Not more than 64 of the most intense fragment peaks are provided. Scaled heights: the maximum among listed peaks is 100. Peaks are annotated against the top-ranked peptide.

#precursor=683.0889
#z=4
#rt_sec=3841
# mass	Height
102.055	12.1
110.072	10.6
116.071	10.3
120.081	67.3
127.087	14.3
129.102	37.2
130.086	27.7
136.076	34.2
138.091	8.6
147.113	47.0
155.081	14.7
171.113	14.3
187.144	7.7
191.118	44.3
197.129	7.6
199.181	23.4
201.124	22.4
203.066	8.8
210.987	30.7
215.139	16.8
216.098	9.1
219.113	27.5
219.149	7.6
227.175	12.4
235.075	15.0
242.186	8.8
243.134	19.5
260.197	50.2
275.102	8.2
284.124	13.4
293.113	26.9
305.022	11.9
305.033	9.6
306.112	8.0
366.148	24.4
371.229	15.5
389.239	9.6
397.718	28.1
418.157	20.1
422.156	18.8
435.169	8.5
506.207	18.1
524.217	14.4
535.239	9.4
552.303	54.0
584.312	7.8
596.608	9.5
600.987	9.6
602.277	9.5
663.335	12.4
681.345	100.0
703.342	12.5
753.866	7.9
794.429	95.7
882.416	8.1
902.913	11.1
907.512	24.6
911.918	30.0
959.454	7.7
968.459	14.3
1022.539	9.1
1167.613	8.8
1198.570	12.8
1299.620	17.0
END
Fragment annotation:
y1 +K: 147.11
y2 +I: 260.20
y3 +E: 389.24
y4 +Y: 552.30
y5 +E: 681.35
y6 +L: 794.43
y6++: 397.72
y7 +L: 907.51
y8 +D: 1022.54
b2 +AF: 219.11
b3 +M[Oxidation]: 366.15
b5 +SA: 524.22
b14++: 703.34
b15++ +T: 753.87
b18++ +NSD: 911.92
b19++ +L: 968.46
y1-H2O: 129.10
y1-NH3: 130.09
y2-H2O: 242.19
y3-H2O: 371.23
y5-H2O: 663.34
b4-H2O: 435.17
b5-H2O: 506.21
b18-H2O++: 902.91
b19-H2O++: 959.45
a2: 191.12
internal GL: 171.11
internal TL-CO: 187.14
internal TL-H2O: 197.13
internal LL-CO: 199.18
internal SD: 203.07
internal TL: 215.14
internal TN: 216.10
internal LL: 227.18
internal M[Oxidation]S: 235.08
internal LE: 243.13
internal EY-H2O: 275.10
internal EY: 293.11
internal M[Oxidation]SA: 306.11
internal TNSD: 418.16
internal EYE: 422.16
internal LEYE: 535.24
imm. E: 102.06
imm. H: 110.07
imm. F: 120.08
imm. Y: 136.08
Ranking:
* AFM[Oxidation]SATGTTLTHGLTNSDLLEYEIK, probability 99%
PTMs: oxidation on M3
Matched intensity: 83%
Measured neutral mass: 2728.326 Da

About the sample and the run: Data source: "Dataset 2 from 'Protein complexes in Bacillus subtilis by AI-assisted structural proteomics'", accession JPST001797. The material is from Bacillus subtilis subsp. subtilis str. 168. The sample: strain: 168; material: cell debris (insoluble fraction); treatment: in-cell crosslinking with DSSO; fraction: SCX 3, SEC 7. Protease: trypsin. Mass spectrometer used: Q Exactive HF.